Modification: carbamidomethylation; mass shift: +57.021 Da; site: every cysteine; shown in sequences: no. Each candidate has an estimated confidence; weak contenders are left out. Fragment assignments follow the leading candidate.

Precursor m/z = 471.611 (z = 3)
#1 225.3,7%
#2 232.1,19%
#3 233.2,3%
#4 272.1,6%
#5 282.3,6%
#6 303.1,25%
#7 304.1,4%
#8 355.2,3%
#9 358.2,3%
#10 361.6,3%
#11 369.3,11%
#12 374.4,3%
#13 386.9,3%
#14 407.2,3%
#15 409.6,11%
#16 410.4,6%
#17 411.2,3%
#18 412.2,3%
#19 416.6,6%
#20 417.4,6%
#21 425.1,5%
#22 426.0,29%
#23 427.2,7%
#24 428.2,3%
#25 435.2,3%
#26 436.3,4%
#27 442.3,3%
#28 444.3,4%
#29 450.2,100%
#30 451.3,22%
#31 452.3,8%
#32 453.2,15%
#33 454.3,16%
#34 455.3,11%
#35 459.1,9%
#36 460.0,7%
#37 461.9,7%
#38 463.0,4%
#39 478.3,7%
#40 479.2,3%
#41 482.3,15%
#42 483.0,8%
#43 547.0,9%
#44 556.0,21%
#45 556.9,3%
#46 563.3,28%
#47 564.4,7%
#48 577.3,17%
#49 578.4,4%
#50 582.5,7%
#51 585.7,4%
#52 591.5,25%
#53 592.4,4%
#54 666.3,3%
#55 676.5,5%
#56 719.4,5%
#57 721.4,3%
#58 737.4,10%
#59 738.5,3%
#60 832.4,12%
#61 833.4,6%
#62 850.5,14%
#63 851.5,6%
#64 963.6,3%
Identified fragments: 232.1 -> y2 +GR, 303.1 -> y3 +A, 450.2 -> y4 +F, 563.3 -> y5 +L, 676.5 -> y6 +L, 374.4 -> y7(2+) +A, 409.6 -> y8(2+) +A, 459.1 -> y9(2+) +V, 666.3 -> b7, 737.4 -> b8 +A, 369.3 -> b8(2+), 850.5 -> b9 +L, 426.0 -> b9(2+), 963.6 -> b10 +L, 482.3 -> b10(2+), 556.0 -> b11(2+) +F, 591.5 -> b12(2+) +A, 478.3 -> b5-H2O, 577.3 -> b6-H2O, 547.0 -> b11-H2O(2+), 272.1 -> a3, 451.3 -> y4 13C, 479.2 -> b5-H2O 13C, 564.4 -> y5 13C, 578.4 -> b6-H2O 13C, 738.5 -> b8 13C, 851.5 -> b9 13C
Interpretation: ELGPVVAALLFAGR, 0.99
Chemical formula: C66H109N17O17
Monoisotopic mass: 1411.8187 Da
Share of listed intensity explained: 67%
Bond coverage: 8 of 13
Neutral mass: 1411.811 Da

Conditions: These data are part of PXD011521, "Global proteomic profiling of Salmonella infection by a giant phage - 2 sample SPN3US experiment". Proteolysis was carried out with trypsin. The mass spectrometer was LTQ Orbitrap Velos. Fragment tolerance: 0.5 m/z.